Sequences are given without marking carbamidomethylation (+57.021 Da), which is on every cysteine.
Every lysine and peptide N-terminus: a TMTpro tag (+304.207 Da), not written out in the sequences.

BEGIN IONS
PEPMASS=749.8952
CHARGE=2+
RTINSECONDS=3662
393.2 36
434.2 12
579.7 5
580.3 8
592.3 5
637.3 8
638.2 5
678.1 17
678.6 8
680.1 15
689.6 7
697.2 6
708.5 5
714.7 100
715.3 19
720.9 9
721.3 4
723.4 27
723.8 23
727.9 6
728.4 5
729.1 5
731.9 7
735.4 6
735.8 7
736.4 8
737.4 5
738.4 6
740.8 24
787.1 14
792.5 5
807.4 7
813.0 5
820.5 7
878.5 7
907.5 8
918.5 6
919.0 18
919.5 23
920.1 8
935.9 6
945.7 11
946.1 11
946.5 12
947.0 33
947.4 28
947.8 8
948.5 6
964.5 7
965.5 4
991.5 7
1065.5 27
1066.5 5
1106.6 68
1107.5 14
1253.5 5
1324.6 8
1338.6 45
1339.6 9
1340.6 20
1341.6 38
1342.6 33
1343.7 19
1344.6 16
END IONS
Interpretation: EGTSGAALDFAR
Est. probability: 99%
Mods: only the fixed ones; Formula: C58[13C]7H104N16[15N]2O22; Explained intensity: 26%; Cleavages seen: 9 of 11; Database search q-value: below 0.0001; Source protein: DNA-directed RNA polymerase specialized sigma24 family protein (KY5_2215, A0A291Q6W4); Residues: 380-391; Taxon: Streptomyces formicae; Measured neutral mass: 1497.776 Da
Fragment assignments:
1106.6 b9
393.2 y3
1065.5 y11
740.8 prec-H2O++
1107.5 b9 isotope
434.2 b1
1324.6 b11
736.4 b5
907.5 y9
807.4 b6
878.5 b7
820.5 y8
1066.5 y11 isotope
592.3 b3
737.4 b5 isotope
1253.5 b10
708.5 a5

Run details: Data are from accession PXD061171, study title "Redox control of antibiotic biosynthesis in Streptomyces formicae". Sampled organism(s): Streptomyces formicae. Recorded for this sample: material: whole-cell biomass; medium: SFM agar; time: 5 days growth. The proteins had been digested by trypsin. The peptide ions were fragmented by CID; the mass spectrometer was Orbitrap Eclipse. Low-resolution MS/MS; allow 0.5 m/z on fragment masses.